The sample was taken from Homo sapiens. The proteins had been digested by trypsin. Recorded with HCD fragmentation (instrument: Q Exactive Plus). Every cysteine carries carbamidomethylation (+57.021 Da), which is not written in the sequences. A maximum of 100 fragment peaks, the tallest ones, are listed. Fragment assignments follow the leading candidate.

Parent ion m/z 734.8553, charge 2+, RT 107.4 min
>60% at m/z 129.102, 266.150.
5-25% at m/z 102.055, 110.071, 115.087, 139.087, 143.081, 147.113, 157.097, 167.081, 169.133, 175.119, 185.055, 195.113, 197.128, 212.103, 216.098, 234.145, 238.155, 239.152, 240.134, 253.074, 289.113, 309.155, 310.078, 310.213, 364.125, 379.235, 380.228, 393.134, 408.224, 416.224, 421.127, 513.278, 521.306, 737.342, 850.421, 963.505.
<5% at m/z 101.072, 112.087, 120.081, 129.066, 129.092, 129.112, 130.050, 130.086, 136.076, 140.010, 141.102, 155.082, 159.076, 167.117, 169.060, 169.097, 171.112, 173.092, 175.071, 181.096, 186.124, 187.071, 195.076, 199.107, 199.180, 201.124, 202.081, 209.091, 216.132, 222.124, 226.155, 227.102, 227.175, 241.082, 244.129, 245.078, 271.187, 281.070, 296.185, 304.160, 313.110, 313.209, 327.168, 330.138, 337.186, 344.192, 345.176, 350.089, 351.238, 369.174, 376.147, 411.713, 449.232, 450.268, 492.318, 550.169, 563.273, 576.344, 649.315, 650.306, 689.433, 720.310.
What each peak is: 234.15 = y2; 212.10 = b3-H3PO4; 737.34 = y7; 850.42 = y8; 963.51 = y9; 521.31 = b6-H3PO4; 309.16 = b4-H3PO4; 408.22 = b5-H3PO4; 310.08 = b3; 115.09 = a2; 143.08 = b2; 563.27 = y5; 650.31 = y6; 344.19 = y3-H2O; 216.13 = y2-H2O; 345.18 = y3-NH3; 369.17 = y7++; 101.07 = imm Q; 449.23 = y4; 720.31 = y7-NH3
Proposed sequence: AAS[+79.9663]PVLLSSNSQKS (prob. 99%)
PTMs: phosphorylation on S3
Formula: C58H102N17O25P
Precursor error: -0.7 ppm
Cleavages seen: 9 of 13
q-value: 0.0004
Measured neutral mass: 1467.696 Da
Order not shown by the fragments: P4-V5, S11-Q12, K13-S14